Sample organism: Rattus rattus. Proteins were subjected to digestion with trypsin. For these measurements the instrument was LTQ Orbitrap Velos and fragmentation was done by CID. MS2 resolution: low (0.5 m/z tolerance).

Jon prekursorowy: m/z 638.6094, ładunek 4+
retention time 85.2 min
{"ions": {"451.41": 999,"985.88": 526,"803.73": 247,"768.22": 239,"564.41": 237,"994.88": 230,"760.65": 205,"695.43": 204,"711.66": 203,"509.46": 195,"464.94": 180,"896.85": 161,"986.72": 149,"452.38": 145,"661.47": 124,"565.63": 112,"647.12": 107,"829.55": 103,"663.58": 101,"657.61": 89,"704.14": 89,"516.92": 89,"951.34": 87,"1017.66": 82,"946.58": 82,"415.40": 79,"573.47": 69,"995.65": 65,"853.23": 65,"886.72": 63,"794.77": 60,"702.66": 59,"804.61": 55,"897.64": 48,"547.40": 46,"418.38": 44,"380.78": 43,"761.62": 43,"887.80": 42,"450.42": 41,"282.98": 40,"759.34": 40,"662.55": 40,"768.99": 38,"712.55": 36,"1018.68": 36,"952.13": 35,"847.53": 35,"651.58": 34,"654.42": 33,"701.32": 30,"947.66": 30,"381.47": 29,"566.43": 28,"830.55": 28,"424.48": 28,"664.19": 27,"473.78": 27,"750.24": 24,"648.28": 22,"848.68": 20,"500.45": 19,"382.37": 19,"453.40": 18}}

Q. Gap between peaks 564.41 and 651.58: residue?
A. The gap equals 87.17 and corresponds to serine (S), which has a residue mass of 87.03.

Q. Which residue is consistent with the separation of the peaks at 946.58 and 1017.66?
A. A difference of 71.08 is observed; it matches alanine (A), residue mass 71.04.

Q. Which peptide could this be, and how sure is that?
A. [iTRAQ8plex]-LENVSVALEFLDHESIK[iTRAQ8plex]
Confidence: 99%

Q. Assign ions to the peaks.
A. 418.38 b1, 451.41 y1, 452.38 y1 M+1, 509.46 b7^2, 516.92 y6^2, 564.41 y2, 647.12 y8^2, 651.58 y3, 661.47 b3, 662.55 b3 M+1, 704.14 b10^2, 711.66 y9^2, 760.65 b11^2 or b4, 768.22 y10^2, 803.73 y11^2, 829.55 b5-H2O, 847.53 b5, 848.68 b5 M+1, 853.23 y12^2, 886.72 b13^2, 896.85 y13^2, 946.58 b6, 947.66 b6 M+1, 951.34 b14^2, 985.88 b15-H2O^2, 994.88 b15^2, 1017.66 b7, 1018.68 b7 M+1

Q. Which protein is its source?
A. Filamin B (Flnb, A0A0G2JXT8, Rattus norvegicus), residues 77 to 93.